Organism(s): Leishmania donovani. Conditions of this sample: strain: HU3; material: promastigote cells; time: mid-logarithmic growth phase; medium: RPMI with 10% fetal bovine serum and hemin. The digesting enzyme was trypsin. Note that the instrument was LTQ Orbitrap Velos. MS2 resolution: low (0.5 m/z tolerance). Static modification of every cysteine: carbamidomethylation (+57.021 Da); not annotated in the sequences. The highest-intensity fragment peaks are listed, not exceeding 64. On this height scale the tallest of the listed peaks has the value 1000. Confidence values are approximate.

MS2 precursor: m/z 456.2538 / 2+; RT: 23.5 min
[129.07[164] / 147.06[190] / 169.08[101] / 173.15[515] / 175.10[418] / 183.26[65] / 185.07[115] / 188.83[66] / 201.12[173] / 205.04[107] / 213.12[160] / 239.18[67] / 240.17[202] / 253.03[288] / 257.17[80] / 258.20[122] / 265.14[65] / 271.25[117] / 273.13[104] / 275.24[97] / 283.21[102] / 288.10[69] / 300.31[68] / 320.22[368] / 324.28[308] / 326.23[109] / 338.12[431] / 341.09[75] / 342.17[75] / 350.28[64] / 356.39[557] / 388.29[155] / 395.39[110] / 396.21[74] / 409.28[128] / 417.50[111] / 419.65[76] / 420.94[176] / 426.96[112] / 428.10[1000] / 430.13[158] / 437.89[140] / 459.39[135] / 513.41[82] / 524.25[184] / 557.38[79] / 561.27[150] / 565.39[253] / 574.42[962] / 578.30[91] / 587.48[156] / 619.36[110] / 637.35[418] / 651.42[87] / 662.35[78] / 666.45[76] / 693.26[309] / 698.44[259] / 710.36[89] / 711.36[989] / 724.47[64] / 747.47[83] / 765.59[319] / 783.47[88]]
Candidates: {"SLHDAIQK": "99%"}
PTMs: none; Calculated mass: 910.4872 Da; Precursor error: +6.4 ppm; Backbone bonds with an ion: 6 of 7
Fragment assignments:
mz,ion
147.06,y1
275.24,y2
388.29,y3
459.39,y4
574.42,y5
711.36,y6
356.39,y6^2+
201.12,b2
338.12,b3
524.25,b5
637.35,b6
129.07,y1-H2O
257.17,y2-H2O
557.38,y5-NH3
183.26,b2-H2O
320.22,b3-H2O
619.36,b6-H2O
747.47,b7-H2O
173.15,a2